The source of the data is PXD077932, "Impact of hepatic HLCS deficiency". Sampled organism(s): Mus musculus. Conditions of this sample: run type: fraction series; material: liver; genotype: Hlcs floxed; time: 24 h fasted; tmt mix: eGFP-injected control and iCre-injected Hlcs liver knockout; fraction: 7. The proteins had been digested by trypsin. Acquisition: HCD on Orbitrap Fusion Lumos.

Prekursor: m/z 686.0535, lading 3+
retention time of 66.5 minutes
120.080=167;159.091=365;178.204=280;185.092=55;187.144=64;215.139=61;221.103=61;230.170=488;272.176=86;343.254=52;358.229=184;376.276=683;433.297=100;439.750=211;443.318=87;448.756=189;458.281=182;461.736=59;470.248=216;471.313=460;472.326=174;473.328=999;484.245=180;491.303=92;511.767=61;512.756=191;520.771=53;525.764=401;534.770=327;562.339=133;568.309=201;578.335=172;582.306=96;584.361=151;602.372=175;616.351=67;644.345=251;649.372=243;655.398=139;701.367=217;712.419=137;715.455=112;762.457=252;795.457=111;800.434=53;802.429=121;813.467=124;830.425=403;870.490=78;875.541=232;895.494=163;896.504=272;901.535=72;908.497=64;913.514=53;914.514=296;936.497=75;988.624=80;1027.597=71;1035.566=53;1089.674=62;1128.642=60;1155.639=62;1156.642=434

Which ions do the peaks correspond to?
| m/z | ion |
|---|---|
| 376.276 | y1 |
| 491.303 | y2 |
| 578.335 | y3 |
| 649.372 | y4 |
| 762.457 | y5 |
| 875.541 | y6 |
| 988.624 | y7 |
| 1089.674 | y8 |
| 343.254 | b1 |
| 458.281 | b2 |
| 644.345 | b4 |
| 830.425 | b5 |
| 484.245 | b6 2+ |
| 534.770 | b7 2+ |
| 525.764 | b7-H2O 2+ |
| 582.306 | b8-H2O 2+ |
| 616.351 | a4 |
| 802.429 | a5 |
| 159.091 | Imm-W |
| 230.170 | tag ion |

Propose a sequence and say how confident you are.
(+229.16)-IN(+0.98)GEWHTIILASDK(+229.16)
Posterior probability: 99%

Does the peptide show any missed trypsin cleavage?
None.

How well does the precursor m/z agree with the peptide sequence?
Against the calculated m/z of 686.0542, the error is -1.0 ppm.